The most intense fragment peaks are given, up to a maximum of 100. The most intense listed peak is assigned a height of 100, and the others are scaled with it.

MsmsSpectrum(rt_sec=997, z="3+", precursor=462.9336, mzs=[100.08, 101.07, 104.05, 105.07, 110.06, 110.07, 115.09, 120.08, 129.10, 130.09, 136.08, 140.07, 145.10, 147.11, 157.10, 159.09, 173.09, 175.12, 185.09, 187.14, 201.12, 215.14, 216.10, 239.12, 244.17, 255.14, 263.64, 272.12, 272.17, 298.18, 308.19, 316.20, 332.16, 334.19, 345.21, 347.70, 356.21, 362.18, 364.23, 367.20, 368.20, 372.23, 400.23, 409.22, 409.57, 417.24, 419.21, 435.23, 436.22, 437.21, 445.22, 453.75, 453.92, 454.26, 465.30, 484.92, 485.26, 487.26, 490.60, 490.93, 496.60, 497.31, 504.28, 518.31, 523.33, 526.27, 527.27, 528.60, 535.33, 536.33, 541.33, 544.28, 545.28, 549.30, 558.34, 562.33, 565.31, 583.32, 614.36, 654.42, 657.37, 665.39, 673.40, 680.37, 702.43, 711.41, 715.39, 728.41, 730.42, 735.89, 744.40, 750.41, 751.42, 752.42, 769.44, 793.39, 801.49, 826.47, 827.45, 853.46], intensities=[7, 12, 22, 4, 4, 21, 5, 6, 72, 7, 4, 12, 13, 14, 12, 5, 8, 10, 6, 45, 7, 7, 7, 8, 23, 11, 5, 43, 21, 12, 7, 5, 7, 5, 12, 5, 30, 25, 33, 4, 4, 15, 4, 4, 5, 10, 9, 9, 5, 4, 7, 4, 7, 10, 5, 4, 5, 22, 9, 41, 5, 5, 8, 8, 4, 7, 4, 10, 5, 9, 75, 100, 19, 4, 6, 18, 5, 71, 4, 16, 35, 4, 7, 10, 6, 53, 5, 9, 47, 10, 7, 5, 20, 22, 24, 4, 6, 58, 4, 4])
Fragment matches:
175.12 y_1 +R
272.17 y_2 +P
400.23 y_3 +Q
487.26 y_4 +S
544.28 y_5 +G
657.37 y_6 +L
728.41 y_7 +A
364.23 b_3 +LLH
562.33 b_5 +PT
730.42 b_7 +PA
255.14 y_2-NH3
526.27 y_5-H2O
263.64 y_5-H2O++
549.30 b_11-H2O++
702.43 a_7
367.20 internal PTPA
101.07 immonium Q
110.07 immonium H
Hits: {"LLHPTPALGSQPR": 0.99}
Mods: none
Monoisotopic mass: 1385.7779 Da
Precursor mass error: +0.7 ppm
Protein: Chorismate binding-like protein (Amuc_1871, B2UN74)
Measured neutral mass: 1385.779 Da

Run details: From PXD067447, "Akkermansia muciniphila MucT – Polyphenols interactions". Source organism: Akkermansia muciniphila ATCC BAA-835. Conditions of this sample: strain: MucT (ATCC BAA-835); material: cells; medium: basal medium; treatment: vehicle control; time: 21 h. The digestion used trypsin. The instrument was Orbitrap Exploris 480, and the fragmentation method was HCD.